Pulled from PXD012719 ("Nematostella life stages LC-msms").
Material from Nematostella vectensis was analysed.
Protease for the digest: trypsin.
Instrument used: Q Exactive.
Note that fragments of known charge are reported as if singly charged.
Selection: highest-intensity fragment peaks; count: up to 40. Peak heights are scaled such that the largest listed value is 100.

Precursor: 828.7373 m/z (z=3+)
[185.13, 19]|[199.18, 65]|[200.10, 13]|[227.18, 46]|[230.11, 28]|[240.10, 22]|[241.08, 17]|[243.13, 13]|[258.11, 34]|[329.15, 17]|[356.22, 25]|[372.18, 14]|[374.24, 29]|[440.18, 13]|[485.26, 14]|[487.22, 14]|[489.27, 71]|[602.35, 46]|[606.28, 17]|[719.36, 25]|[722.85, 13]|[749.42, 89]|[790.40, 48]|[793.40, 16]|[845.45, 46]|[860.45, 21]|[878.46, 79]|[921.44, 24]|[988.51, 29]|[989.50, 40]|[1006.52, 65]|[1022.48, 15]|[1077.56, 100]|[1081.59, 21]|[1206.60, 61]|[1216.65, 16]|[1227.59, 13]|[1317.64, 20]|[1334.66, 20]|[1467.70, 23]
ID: LLEEYAAMTQQEAQEFIDNLK [99%]
Mods: none | Monoisotopic mass: 2483.1890 Da | Error: +0.4 ppm | Share of listed intensity explained: 85% | Backbone bonds with an ion: 16 of 20 | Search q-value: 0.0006 | Protein's organism: Nematostella vectensis | Measured neutral mass: 2483.190 Da | Residues whose order the peaks leave open: Y5-A6, N19-K21
Fragment assignments: {"374.24": "y3+", "489.27": "y4+", "602.35": "y5+", "749.42": "y6+", "878.46": "y7+", "1006.52": "y8+", "1077.56": "y9+", "1206.60": "y10+", "1334.66": "y11+", "227.18": "b2+", "356.22": "b3+", "485.26": "b4+", "719.36": "b6+", "790.40": "b7+", "921.44": "b8+", "1022.48": "b9+", "860.45": "y7-H2O+", "988.51": "y8-H2O+", "989.50": "y8-NH3+", "1317.64": "y11-NH3+", "722.85": "y12-H2O++", "199.18": "a2+", "200.10": "int AQ", "230.11": "int TQ", "240.10": "int QE-H2O", "243.13": "int LE", "258.11": "int QE", "329.15": "int QEA", "372.18": "int LEE", "487.22": "int TQQE"}